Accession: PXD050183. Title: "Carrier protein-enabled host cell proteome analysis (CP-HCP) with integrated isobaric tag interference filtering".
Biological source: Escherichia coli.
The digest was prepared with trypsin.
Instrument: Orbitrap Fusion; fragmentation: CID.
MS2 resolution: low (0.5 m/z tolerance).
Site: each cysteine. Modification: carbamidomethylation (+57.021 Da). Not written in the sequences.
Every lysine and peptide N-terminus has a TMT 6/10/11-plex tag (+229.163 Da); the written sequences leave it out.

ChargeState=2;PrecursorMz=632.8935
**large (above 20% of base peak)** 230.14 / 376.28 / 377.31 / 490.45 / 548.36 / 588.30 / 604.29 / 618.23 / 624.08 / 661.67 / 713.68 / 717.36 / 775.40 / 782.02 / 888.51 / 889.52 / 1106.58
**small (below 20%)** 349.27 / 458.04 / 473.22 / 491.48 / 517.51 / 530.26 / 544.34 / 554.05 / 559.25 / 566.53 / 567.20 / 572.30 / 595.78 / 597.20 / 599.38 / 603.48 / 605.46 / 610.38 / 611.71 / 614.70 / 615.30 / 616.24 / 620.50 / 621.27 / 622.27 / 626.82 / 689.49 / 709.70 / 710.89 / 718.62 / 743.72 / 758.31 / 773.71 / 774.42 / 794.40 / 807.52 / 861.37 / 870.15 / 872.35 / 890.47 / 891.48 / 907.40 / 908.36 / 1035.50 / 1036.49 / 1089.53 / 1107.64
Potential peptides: {"FLNIGDK": "99%"}
Modifications: only the fixed ones | Precursor error: +10.4 ppm | Share of listed intensity explained: 42% | Cleavages seen: 6 of 6 | Source protein: Pyruvate kinase II (pykA, P21599) | Location: 87-93 | Measured neutral mass: 1263.772 Da | Peptide ends: one end was not made by the enzyme | Residues whose order the peaks leave open: none
Ion assignments: 889.52 b6+, 624.08 p-H2O++, 376.28 y1+, 888.51 y6+, 548.36 y3+, 604.29 b3+, 775.40 y5+, 717.36 b4+, 490.45 b2+, 890.47 b6+ 13C, 774.42 b5+, 530.26 y3-H2O+, 473.22 y2-H2O+ or b2-NH3+, 689.49 a4+, 758.31 y5-NH3+, 861.37 a6+, 349.27 a1+